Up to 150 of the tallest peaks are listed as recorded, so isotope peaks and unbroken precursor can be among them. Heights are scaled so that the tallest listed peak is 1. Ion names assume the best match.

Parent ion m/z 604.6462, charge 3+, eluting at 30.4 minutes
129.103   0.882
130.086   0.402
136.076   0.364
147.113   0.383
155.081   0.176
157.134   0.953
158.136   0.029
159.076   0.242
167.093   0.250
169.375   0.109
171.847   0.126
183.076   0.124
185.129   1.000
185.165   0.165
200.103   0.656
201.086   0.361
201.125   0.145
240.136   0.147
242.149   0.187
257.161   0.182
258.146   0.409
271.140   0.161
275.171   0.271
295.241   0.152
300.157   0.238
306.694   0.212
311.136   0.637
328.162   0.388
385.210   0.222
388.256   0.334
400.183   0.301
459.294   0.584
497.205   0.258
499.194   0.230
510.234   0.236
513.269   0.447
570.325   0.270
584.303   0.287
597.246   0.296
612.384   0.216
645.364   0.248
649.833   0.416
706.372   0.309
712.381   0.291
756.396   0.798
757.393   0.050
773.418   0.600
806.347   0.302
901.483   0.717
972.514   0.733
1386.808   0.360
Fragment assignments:
| m/z | ion |
|---|---|
| 147.113 | y_1 |
| 275.171 | y_2 |
| 388.256 | y_3 |
| 459.294 | y_4 |
| 645.364 | y_5 |
| 773.418 | y_6 |
| 901.483 | y_7 |
| 972.514 | y_8 |
| 185.129 | b_2 |
| 385.210 | b_4 |
| 513.269 | b_5 |
| 584.303 | b_6 |
| 129.103 | y_1-H2O |
| 130.086 | y_1-NH3 |
| 257.161 | y_2-H2O |
| 258.146 | y_2-NH3 |
| 756.396 | y_6-NH3 |
| 157.134 | a_2 |
| 183.076 | AE-H2O internal |
| 200.103 | AQ internal |
| 201.086 | AE internal |
| 242.149 | LQ internal |
| 271.140 | AQA internal |
| 328.162 | QAQ internal |
| 400.183 | AEAQ internal |
| 158.136 | a_2 isotope |
| 757.393 | y_6-NH3 isotope |
Candidates, best first:
  IAEAQAQQAQQE(cam)ALQK - 90%
PTMs: carbamidomethylation on E12
Chemical formula: C75H126N24O28
Intensity explained: 66%
Backbone bonds with an ion: 12 of 15
Taxon: Candida albicans
Residues whose order the peaks leave open: I1-A2, E3-A4

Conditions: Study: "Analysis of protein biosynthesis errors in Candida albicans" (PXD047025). Source organism: Candida albicans. The study develops mass spectrometry and bioinformatics pipelines to detect low-level amino acid misincorporation across the Candida albicans proteome. It compares a wild-type strain with an engineered strain that misincorporates leucine at high levels at CUG codons. Each lysate was split into 8 gel fractions, and the fractions were reinjected using exclusion lists. The enzyme used for digestion was trypsin. Source instrument: Q Exactive.